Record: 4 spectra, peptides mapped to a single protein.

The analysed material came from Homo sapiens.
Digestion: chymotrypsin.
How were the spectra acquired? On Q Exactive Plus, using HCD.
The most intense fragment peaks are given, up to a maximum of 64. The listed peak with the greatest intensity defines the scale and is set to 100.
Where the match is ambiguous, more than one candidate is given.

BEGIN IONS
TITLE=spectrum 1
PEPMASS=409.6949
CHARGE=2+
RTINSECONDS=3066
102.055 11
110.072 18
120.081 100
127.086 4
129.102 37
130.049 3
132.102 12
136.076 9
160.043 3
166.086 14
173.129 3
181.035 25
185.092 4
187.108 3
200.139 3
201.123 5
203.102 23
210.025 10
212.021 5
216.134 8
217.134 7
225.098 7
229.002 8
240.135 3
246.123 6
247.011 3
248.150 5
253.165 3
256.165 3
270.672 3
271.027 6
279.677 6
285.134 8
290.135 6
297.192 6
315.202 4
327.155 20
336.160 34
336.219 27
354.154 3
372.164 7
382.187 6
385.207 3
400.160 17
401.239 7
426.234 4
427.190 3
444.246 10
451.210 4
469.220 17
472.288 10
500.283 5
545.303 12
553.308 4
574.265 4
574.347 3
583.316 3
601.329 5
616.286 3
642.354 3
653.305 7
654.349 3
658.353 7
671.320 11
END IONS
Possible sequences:
1. FPFHSPS | high
Assignments: 110.072 immonium H, 120.081 immonium F, 185.092 y2-18, 203.102 y2, 217.134 a2, 290.135 y3, 327.155 y6-18(2+), 336.160 y6(2+), 354.154 internal-FHS-18, 372.164 internal-FHS, 382.187 internal-PFH, 427.190 y4, 469.220 internal-PFHS, 574.265 y5, 616.286 b5, 653.305 y6-18, 671.320 y6

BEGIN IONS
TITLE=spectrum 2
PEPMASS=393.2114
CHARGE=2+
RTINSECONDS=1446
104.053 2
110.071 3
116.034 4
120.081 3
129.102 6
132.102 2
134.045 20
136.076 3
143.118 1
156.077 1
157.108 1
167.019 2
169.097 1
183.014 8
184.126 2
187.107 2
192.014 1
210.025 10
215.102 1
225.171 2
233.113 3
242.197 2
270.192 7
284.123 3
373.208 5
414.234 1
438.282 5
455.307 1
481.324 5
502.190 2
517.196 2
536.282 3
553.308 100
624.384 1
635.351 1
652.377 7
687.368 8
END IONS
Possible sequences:
1. RIPADVD | high
Assignments: 116.034 y1-18, 134.045 y1, 169.097 internal-PA, 215.102 y2-18, 233.113 y2, 242.197 a2, 270.192 b2, 284.123 internal-PAD, 438.282 b4, 536.282 b5-17, 553.308 b5, 624.384 a6, 635.351 b6-17, 652.377 b6

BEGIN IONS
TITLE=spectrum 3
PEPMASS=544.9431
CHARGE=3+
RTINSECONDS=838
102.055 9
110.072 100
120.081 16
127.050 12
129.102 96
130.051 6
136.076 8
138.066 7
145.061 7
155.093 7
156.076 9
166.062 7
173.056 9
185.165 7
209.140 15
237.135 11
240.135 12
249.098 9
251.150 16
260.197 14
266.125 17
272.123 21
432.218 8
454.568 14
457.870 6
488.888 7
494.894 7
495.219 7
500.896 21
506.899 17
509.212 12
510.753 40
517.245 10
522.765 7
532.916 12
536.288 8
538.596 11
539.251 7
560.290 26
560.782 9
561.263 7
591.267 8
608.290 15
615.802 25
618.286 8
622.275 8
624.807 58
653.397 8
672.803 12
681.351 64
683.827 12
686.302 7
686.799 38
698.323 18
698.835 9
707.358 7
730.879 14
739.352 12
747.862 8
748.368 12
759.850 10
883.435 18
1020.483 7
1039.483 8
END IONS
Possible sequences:
1. GDVIEVHGKHEERQ | high
Assignments: 102.055 immonium E, 110.072 immonium H, 130.051 y1-17, 145.061 a2, 173.056 b2, 209.140 internal-VH-28, 237.135 internal-VH, 272.123 b3, 432.218 y3, 454.568 y11(3+), 510.753 y8(2+), 560.290 y9(2+), 561.263 y4, 615.802 y10-18(2+), 624.807 y10(2+), 681.351 y11(2+), 698.323 y5, 730.879 y12(2+), 883.435 y7, 1020.483 y8

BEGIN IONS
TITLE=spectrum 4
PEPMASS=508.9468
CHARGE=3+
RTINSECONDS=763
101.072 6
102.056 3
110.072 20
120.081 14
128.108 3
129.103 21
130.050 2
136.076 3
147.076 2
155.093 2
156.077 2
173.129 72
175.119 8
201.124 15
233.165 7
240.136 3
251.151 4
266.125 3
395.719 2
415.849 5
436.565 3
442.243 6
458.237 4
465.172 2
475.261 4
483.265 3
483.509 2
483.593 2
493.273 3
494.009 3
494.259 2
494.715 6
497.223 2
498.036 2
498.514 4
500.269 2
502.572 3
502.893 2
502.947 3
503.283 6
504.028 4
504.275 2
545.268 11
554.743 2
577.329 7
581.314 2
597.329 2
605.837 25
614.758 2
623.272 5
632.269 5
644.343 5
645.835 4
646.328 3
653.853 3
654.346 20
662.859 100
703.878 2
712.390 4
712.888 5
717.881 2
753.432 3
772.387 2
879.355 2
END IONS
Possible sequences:
1. TVNGPRKQVSGPER | high
Assignments: 101.072 immonium Q, 102.056 immonium E, 173.129 a2, 175.119 y1, 201.124 b2, 442.243 y12(3+), 458.237 y4, 475.261 y13(3+), 502.947 prec-18(3+), 545.268 y5, 577.329 y10(2+), 597.329 y11-17(2+), 605.837 y11(2+), 644.343 y6, 653.853 y12-18(2+), 654.346 y12-17(2+), 662.859 y12(2+), 703.878 y13-17(2+), 712.390 y13(2+), 712.888 y13(2+) isotope, 753.432 b7

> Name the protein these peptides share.
Alpha-crystallin B chain (CRYAB, P02511).

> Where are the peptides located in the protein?
FPFHSPS (15-21), GDVIEVHGKHEERQ (95-108), RIPADVD (123-129), TVNGPRKQVSGPER (144-157).

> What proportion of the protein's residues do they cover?
42 of 175 residues (24%).